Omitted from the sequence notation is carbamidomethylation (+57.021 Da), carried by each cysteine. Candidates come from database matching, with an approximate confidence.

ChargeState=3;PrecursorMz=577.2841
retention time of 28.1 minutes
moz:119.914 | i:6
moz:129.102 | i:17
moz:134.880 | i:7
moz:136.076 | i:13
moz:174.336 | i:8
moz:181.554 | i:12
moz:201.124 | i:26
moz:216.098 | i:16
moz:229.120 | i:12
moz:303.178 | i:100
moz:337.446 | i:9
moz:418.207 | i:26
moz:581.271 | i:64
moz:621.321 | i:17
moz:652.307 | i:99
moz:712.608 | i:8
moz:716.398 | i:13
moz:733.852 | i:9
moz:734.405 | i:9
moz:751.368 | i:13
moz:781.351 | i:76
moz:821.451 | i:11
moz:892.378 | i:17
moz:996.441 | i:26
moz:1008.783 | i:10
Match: VEKYTISQEAYDQR (near certain, 99%)
Elemental formula: C75H116N20O27
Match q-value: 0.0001
Organism: Homo sapiens
Residues the ladder does not order: V1-E2, K3-T5, Q13-R14
Fragment matches: {"136.076": "immonium Y", "201.124": "a2", "216.098": "int SQ", "229.120": "b2", "303.178": "y2", "418.207": "y3", "581.271": "y4", "621.321": "b5", "652.307": "y5", "716.398": "b6-18", "734.405": "b6", "751.368": "y12^2+", "781.351": "y6", "821.451": "b7", "892.378": "y7-17", "996.441": "y8"}

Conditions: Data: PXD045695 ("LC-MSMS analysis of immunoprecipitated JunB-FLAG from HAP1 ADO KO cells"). The sample under study is from Homo sapiens. Sample conditions: strain: HAP1; material: cells; genotype: ADO knockout, transfected with JUNB-FLAG plasmid; health: chronic myelogenous leukemia derived cell line; treatment: non-targeting control siRNA; dose: 25 nM siRNA; medium: IMDM; extract: JUNB-FLAG immunoprecipitation (Flag-Trap), Arg-C digest. Instrument: Orbitrap Eclipse; fragmentation: HCD.